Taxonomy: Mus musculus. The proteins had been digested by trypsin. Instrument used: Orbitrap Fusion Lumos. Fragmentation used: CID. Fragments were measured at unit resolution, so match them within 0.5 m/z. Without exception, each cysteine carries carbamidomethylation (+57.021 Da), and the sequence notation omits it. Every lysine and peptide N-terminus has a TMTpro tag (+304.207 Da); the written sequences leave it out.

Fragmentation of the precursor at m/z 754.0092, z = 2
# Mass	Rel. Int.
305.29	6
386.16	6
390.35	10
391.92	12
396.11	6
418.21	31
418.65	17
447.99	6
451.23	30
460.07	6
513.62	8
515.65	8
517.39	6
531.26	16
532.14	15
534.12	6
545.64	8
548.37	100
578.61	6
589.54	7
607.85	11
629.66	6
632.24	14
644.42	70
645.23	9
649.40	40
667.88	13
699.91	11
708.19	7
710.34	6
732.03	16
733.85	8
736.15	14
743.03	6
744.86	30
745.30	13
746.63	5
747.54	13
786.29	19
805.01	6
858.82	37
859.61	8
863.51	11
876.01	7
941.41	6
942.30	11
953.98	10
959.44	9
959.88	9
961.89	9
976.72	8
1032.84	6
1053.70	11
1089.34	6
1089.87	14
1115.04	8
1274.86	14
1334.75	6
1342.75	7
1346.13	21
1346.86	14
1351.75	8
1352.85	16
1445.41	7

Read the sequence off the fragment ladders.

Precursor neutral mass is 1506.004 Da (m/z 754.0092, charge state 2+).

The y-ion series, read from the C-terminus, with a start of 19.018 (water plus a proton):
y1 451.23: +432.21 = K(+304.21)
y2 548.37: +97.14 = P
y3 649.40: +101.03 = T
y5 863.51: +214.11 = a gap (could be D + V, or L/I + T, in either order)
y6 976.72: +113.21 = L/I
y7 1089.87: +113.15 = L/I
Gap between the last y ion and the whole peptide (MH+): 417.14 = L/I with the terminal +304.21

From a start of one proton (1.007), the b ions read from the N-terminal end:
b1 418.21: +417.20 = L/I with the terminal +304.21
b2 531.26: +113.05 = L/I
b3 644.42: +113.16 = L/I
b5 858.82: +214.40 = a gap (could be D + V, or L/I + T, in either order)
The last b ion falls 630.18 short of MH+ minus water, which corresponds to an unresolved gap

What the steps support is LLL[214.40 Da]TPK; they leave the rest open. Read L as L or I.

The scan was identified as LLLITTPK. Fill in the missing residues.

- IT: calculated 214.132, observed 214.40
Calculated mass 1506.004 Da; observed 1506.004 Da.

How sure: fairly confident, 95%
Fragment ions:
- y2, 548.37
- b3, 644.42
- y3, 649.40
- b5, 858.82
- b1, 418.21
- y1, 451.23
- parent-18^2, 744.86
- b2, 531.26
- y3-17, 632.24
- y7, 1089.87
- y5, 863.51
- a1, 390.35
- b6 or y6-17, 959.44
- b3 M+1, 645.23
- y7^2, 545.64
- y6, 976.72
- b6-18, 941.41